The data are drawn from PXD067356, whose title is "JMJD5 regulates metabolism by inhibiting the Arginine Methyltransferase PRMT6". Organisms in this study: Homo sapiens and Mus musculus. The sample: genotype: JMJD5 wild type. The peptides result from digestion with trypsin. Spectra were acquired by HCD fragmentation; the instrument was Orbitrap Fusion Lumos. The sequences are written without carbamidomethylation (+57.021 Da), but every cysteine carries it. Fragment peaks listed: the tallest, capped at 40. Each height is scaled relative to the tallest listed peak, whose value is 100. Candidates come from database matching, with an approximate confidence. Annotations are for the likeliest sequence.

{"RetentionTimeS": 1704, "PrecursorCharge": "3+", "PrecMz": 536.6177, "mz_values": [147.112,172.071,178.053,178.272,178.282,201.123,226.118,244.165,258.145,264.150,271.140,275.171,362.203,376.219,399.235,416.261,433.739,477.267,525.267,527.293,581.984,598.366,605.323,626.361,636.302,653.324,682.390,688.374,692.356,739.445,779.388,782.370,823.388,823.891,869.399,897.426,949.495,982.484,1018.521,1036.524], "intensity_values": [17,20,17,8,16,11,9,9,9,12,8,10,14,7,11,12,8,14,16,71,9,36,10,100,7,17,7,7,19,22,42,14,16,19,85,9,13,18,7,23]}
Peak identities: 147.11 y1; 275.17 y2; 362.20 y3; 525.27 y4; 653.32 y5; 782.37 y6; 869.40 y7; 982.48 y8; 399.24 b3; 527.29 b4; 264.15 b4++; 626.36 b5; 739.45 b6; 258.15 y2-NH3; 636.30 y5-NH3; 598.37 a5; 201.12 int(LS)
Rank 1: RELQVLSEQYSQK, secure
Mods: none
Elemental formula: C69H114N20O24
Calculated monoisotopic mass: 1606.8315 Da
Precursor mass error: -0.1 ppm
Bonds covered: 10 of 12
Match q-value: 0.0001
Source protein: TRIO and F-actin-binding protein (TRIOBP, Q9H2D6)
Organism: Homo sapiens
Measured neutral mass: 1606.831 Da